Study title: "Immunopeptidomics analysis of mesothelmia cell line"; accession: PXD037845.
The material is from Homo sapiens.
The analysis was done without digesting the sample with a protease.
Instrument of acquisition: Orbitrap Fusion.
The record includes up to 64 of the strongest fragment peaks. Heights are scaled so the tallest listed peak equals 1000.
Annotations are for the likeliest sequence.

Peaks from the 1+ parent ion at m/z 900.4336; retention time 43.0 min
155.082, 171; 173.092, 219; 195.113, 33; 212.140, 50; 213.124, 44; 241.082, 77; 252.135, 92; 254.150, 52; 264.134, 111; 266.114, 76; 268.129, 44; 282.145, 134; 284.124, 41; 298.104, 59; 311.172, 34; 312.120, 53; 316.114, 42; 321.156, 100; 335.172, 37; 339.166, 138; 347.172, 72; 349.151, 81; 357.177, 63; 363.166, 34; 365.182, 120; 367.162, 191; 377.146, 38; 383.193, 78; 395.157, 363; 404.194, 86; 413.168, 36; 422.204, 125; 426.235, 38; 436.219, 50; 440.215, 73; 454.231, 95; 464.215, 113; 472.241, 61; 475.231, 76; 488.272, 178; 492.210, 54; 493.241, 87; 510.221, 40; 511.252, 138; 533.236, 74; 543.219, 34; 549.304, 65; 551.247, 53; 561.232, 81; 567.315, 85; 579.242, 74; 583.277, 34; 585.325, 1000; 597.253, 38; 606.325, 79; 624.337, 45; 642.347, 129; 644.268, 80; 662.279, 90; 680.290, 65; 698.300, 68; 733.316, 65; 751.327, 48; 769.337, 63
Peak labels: y5 (488.272); y6 +P (585.325); y7 +G (642.347); b3 +EEG (316.114); b4 +P (413.168); b5 +P (510.221); b6 +S (597.253); b7 +T (698.300); b8 +A (769.337); y6-H2O (567.315); y7-H2O (624.337); b4-H2O (395.157); b5-H2O (492.210); b6-H2O (579.242); b7-H2O (680.290); b8-H2O (751.327); int(GPP) (252.135); int(PPS-H2O) (264.134); int(EGP-H2O) (266.114); int(PPS) (282.145); int(EGP) (284.124); int(GPPS) (339.166); int(PSTA) (357.177); int(PPST) (383.193); int(PPSTA) (454.231)
Sequences that fit:
* EEGPPSTAI	99%
Modifications: none
Chemical formula: C38H61N9O16
Precursor mass error: +3.0 ppm
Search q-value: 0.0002
Measured neutral mass: 899.426 Da
Residues the ladder does not order: none